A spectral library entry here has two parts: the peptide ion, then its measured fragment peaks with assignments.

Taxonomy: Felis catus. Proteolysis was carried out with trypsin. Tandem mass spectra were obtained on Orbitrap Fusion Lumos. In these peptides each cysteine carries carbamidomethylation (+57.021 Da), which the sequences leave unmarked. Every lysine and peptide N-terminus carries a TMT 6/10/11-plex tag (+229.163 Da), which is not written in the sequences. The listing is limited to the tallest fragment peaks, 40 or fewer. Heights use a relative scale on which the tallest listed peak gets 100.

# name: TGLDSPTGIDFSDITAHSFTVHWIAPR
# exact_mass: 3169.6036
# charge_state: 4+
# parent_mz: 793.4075
m/z|I|ion
110.071|59|immonium H
120.081|73|immonium F
136.075|59|
149.645|18|
175.118|23|y1
178.238|100|
199.769|17|
201.123|22|internal TV
212.103|17|
230.170|61|cleaved tag
235.107|28|internal FS
331.776|17|
343.209|20|y3
376.275|33|
391.711|20|
424.326|17|
456.295|21|y4
501.320|19|b3
513.185|17|
559.282|19|
616.350|87|b4
642.371|35|y5
703.382|80|b5
818.441|23|y14++
819.421|23|
851.983|43|
878.499|20|y7
900.960|21|
930.021|21|
958.501|62|b8
972.570|21|
979.541|21|y8
988.576|20|
1022.085|21|
1050.523|23|y18++
1213.500|20|
1213.652|63|y10
1342.111|19|
1350.704|32|y11
1529.638|22|
Estimated probability: 99%

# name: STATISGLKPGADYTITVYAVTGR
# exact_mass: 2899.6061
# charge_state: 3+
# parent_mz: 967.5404
m/z|I|ion
136.075|8|immonium Y
175.120|7|y1
230.170|42|cleaved tag
261.914|7|
265.059|7|
286.796|6|
317.202|11|b1
345.030|9|
359.213|14|
405.871|7|
418.248|12|b2
435.799|8|
489.287|11|b3
489.908|7|
522.277|28|
590.334|11|b4
620.893|8|
621.345|27|
645.413|20|
659.412|67|b9++
688.704|7|
692.382|46|
703.418|11|b5
704.174|9|
709.407|18|
792.446|20|
795.177|8|
820.441|100|
829.477|33|b13++
911.016|11|b14++
939.518|26|
960.556|17|b8
961.542|20|b15++
977.576|8|
979.558|14|y9
1056.085|10|y18++
1099.604|10|y19++
1243.669|28|y11
1372.252|22|
1583.803|51|y15
Estimated probability: 99%

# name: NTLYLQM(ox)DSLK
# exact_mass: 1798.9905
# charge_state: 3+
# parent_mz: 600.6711
m/z|I|ion
101.071|5|immonium Q
110.071|5|
136.075|23|immonium Y
155.081|3|
195.076|4|
230.170|14|cleaved tag
242.149|6|internal LQ
249.159|5|
259.074|6|
263.069|6|internal M(ox)D
344.212|4|b1
361.207|4|
376.275|52|y1
442.756|4|
445.260|26|b2
474.754|7|y6-H2O++
489.360|25|y2
514.318|4|
530.349|6|a3
540.334|4|b3-H2O
552.304|5|
558.344|67|b3
576.391|37|y3
579.337|4|parent-CH4SO+++
592.319|4|
673.408|4|y4-H2O
691.418|36|y4
693.413|12|a4
721.407|100|b4
756.445|3|
774.455|19|y5-CH4SO
806.498|4|a5
834.491|28|b5
838.453|11|y5
851.520|4|
885.487|10|
902.511|5|y6-CH4SO
949.487|4|y6-NH3
962.549|13|b6
1042.525|8|
Estimated probability: 99%

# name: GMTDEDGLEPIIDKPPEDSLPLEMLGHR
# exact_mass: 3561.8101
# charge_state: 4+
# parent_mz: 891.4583
m/z|I|ion
175.118|8|y1
178.239|9|
183.149|17|internal PI-CO
211.143|14|internal PI
230.170|34|cleaved tag
308.196|7|
376.275|10|
418.231|7|b2
468.201|7|
473.290|7|internal DK
476.754|10|y8++
519.279|7|b3
593.328|24|
634.306|25|b4
742.367|10|y6
763.348|10|b5
786.368|11|
795.900|19|y14++
796.511|22|internal PIIDK
842.910|22|
859.473|9|
878.375|29|b6
935.395|72|b7
952.501|53|y8
974.527|47|y15++
983.963|15|
984.468|100|
987.017|11|b14++
1020.484|13|a8
1032.039|18|y16++
1040.509|7|
1041.009|24|
1048.479|26|b8
1088.582|25|y17++
1145.119|9|y18++
1152.615|18|y10
1177.521|35|b9
1193.651|49|y19++
1493.741|9|y13
1590.788|22|y14
Estimated probability: 99%

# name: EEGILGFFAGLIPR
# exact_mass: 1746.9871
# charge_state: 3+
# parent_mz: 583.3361
m/z|I|ion
120.081|100|immonium F
137.161|10|
162.319|9|
175.119|14|y1
195.393|10|
236.243|12|
255.145|28|y2-NH3
259.954|12|
272.172|15|y2
341.874|12|
393.543|12|
415.296|14|
512.347|20|
543.828|13|
545.277|40|b3
555.362|54|y5
626.397|51|y6
658.362|54|b4
771.443|25|b5
773.466|42|y7
828.467|97|b6
947.538|16|a7
975.531|27|b7
1457.147|15|
Estimated probability: 99%

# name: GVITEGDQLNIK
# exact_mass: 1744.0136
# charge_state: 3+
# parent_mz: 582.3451
m/z|I|ion
101.071|8|immonium Q
110.071|14|
120.081|29|
136.076|13|
173.055|13|internal GD
178.240|16|
230.170|36|cleaved tag
233.164|9|
244.093|19|internal DQ
246.155|8|
287.192|8|b1
356.215|13|
376.276|100|y1
386.260|26|b2
398.249|10|
408.767|9|
471.349|9|a3
489.360|44|y2
489.589|12|
499.344|52|b3
558.347|10|
586.376|8|y3-NH3
599.375|9|
600.389|28|b4
603.404|59|y3
614.372|10|
678.864|16|
685.378|7|
716.487|16|y4
729.434|23|b5
742.886|21|
747.402|10|
786.457|24|b6
897.091|8|
901.483|51|b7
918.513|8|
1001.543|10|a8
1009.568|8|
1029.544|34|b8
1525.269|9|
Estimated probability: 99%